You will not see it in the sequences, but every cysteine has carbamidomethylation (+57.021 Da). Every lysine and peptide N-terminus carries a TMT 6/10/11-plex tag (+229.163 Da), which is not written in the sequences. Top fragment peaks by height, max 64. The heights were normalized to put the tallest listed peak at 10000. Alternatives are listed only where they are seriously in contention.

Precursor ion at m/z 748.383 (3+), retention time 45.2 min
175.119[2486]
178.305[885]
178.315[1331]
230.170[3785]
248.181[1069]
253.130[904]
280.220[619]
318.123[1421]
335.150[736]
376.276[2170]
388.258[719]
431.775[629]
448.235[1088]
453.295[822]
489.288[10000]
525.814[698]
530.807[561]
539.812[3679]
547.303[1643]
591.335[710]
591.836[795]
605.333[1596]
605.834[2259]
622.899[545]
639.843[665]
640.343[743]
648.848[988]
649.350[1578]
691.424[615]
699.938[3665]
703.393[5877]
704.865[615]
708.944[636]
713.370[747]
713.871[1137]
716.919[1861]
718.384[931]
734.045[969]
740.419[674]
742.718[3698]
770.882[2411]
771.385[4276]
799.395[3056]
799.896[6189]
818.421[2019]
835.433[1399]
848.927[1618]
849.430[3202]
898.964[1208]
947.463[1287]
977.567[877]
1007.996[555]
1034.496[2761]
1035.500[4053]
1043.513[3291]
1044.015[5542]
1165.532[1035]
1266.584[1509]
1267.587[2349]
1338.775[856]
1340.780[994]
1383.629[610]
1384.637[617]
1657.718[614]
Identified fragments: 175.12: y(1) +R | 335.15: y(2) +C | 448.24: y(3) +I | 547.30: y(4) +V | 703.39: y(6) +GV | 818.42: y(7) +D | 947.46: y(8) +E | 1034.50: y(9) +S | 1165.53: y(10) +M | 1266.58: y(11) +T | 388.26: b(3)++ +KTS | 431.78: b(4)++ +S | 977.57: b(5) +D | 489.29: b(5)++ | 539.81: b(6)++ +T | 605.33: b(7)++ +M | 648.85: b(8)++ +S | 713.37: b(9)++ +E | 770.88: b(10)++ +D | 799.40: b(11)++ +G | 848.93: b(12)++ +V | 318.12: y(2)-NH3 | 530.81: b(6)-H2O++ | 639.84: b(8)-H2O++ | 742.72: precursor-NH3+++ | 230.17: intact tag | 605.83: b(7)++ iso1 | 640.34: b(8)-H2O++ iso1 | 713.87: b(9)++ iso1 | 771.39: b(10)++ iso1 | 849.43: b(12)++ iso1 | 1267.59: y(11) iso1
Candidate: KTSSDTMSEDGVVICR
Est. probability: 0.99
Mods: only the fixed ones | Formula: C86[13C]8H161N23[15N]2O33S2 | Bonds covered: 13 of 15 | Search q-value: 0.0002 | Observed mass: 2242.127 Da | Residues the ladder does not order: K1-S3

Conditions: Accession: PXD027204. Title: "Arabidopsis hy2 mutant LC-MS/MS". Species sampled: Arabidopsis thaliana. Conditions of this sample: strain: Col-4; material: seedlings; genotype: wild type; medium: half-strength Murashige and Skoog, 1% sucrose, agar; fraction: 5. Peptides were generated by digestion with trypsin. Data were collected with HCD fragmentation on Orbitrap Fusion Lumos.